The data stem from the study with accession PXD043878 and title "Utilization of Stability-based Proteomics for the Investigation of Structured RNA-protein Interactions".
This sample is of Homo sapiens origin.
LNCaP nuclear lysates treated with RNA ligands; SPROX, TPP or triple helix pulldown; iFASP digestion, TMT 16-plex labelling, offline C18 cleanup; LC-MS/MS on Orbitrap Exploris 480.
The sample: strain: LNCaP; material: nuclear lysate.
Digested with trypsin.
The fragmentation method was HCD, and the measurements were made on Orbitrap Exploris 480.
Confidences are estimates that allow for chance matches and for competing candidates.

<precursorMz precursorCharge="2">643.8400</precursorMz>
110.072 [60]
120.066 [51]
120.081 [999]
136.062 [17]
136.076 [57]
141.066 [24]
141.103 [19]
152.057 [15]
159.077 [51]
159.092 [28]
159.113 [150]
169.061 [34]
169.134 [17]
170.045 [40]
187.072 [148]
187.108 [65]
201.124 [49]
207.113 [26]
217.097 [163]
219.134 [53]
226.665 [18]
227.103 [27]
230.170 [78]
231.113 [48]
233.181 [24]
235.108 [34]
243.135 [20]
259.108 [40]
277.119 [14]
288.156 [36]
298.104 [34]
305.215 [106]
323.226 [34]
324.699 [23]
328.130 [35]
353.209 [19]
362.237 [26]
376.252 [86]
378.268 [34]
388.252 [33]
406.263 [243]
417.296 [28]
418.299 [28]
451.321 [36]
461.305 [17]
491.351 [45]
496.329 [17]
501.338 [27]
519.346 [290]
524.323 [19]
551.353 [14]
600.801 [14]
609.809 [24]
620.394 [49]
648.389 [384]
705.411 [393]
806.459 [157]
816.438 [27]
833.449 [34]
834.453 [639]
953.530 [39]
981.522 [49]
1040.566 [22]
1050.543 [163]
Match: (+304.21)-TLEGEFSVT
Match probability: 0.99
Modified residues: a TMTpro tag on the N-terminus; Molecular formula: C51[13C]7H92N10[15N]2O20; Calculated monoisotopic mass: 1285.6726 Da; Precursor mass error: -5.6 ppm; Explained intensity: 82%; Observed mass: 1285.665 Da; Termini: one end was not made by the enzyme
Peak labels:
120.066,y1 +T
219.134,y2 +V
406.263,b1 +(+304.21)-T
519.346,b2 +L
648.389,b3 +E
705.411,b4 +G
834.453,b5 +E
981.522,b6 +F
201.124,y2-H2O
288.156,y3-H2O
501.338,b2-H2O
816.438,b5-H2O
1050.543,b7-H2O
378.268,a1
491.351,a2
620.394,a3
806.459,a5
953.530,a6
159.077,int EG-CO
159.113,int SV-CO
169.061,int EG-H2O
187.072,int EG
187.108,int SV
207.113,int FS-CO
217.097,int FS-H2O
235.108,int FS
243.135,int LE
259.108,int EF-H2O
277.119,int EF
120.081,F immonium
305.215,tag ion